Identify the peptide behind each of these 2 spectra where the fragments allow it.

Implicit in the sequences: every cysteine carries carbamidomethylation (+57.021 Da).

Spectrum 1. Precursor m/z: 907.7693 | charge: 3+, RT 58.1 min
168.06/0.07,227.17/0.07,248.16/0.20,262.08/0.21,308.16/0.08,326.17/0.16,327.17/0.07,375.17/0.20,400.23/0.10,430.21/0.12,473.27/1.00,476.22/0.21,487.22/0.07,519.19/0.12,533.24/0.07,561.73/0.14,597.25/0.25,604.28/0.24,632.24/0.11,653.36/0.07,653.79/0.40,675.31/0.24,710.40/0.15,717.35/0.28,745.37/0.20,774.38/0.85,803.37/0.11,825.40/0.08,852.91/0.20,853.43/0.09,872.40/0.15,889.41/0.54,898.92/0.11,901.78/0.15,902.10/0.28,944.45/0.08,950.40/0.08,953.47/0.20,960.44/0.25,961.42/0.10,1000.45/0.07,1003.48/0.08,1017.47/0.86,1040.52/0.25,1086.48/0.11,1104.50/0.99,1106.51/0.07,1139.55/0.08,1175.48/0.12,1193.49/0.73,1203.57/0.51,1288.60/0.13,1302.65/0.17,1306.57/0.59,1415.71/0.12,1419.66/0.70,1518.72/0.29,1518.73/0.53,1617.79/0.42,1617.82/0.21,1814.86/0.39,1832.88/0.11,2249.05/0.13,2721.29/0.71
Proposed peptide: NMITGAAQM[Dioxidation]DGAILVVSGADGPM[Oxidation]PQTK
Confidence: toss-up, 45%
Close rivals: NM[Dioxidation]ITGAAQMDGAILVVSGADGPM[Oxidation]PQTK [long shot, 35%]
Interpreted peaks (best match): 248.16 = y2+; 473.27 = y4+; 717.35 = y6+; 774.38 = y7+; 889.41 = y8+; 960.44 = y9+; 1017.47 = y10+; 1104.50 = y11+; 1203.57 = y12+; 1302.65 = y13+; 1415.71 = y14+; 950.40 = b9+; 1193.49 = b12+; 1306.57 = b13+; 1419.66 = b14+; 1518.73 = b15+; 1617.79 = b16+; 1832.88 = b19+; 2249.05 = b23+; 653.36 = y6-CH4SO+; 1000.45 = y10-NH3+; 1086.48 = y11-H2O+; 1175.48 = b12-H2O+; 1814.86 = b19-H2O+; 901.78 = parent-H2O+++; 902.10 = parent-NH3+++; 2721.29 = parent+; 227.17 = internal IL; 327.17 = internal PQT

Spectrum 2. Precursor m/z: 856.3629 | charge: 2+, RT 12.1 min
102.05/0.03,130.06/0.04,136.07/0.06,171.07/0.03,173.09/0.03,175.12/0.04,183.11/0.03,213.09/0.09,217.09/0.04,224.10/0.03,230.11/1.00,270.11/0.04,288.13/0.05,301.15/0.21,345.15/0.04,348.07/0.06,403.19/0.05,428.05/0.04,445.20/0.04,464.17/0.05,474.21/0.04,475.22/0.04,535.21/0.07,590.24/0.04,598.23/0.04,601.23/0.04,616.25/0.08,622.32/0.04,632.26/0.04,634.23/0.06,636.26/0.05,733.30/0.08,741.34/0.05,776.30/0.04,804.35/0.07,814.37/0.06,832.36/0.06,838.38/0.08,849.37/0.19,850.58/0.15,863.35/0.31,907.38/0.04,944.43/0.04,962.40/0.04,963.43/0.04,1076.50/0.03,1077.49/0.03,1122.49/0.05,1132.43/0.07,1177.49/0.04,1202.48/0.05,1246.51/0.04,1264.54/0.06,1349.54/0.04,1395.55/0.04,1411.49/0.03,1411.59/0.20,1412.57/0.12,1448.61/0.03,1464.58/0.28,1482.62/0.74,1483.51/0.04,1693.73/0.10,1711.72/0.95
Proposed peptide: YGQDATNVGDEGGFAPN
Confidence: likely, 80%
Interpreted peaks: 230.11 = y2+; 301.15 = y3+; 863.35 = y9+; 464.17 = b4+; 535.21 = b5+; 636.26 = b6+; 849.37 = b8+; 1411.59 = b14+; 1482.62 = b15+; 944.43 = y10-H2O+; 832.36 = b8-NH3+; 1246.51 = b13-H2O+; 1464.58 = b15-H2O+; 1711.72 = parent+; 102.05 = immonium E

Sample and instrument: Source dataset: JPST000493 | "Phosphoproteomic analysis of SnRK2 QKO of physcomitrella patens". The study looks for phosphoproteins that act downstream of SnRK2 protein kinases in abscisic acid (ABA) signalling in the moss Physcomitrella patens. Phosphoproteomes of a SnRK2 quadruple knockout mutant were measured by label-free LC-MS/MS, presumably alongside wild type. Sample conditions: organism: Physcomitrella patens. Enzyme: trypsin. Analysis was carried out on TripleTOF 5600.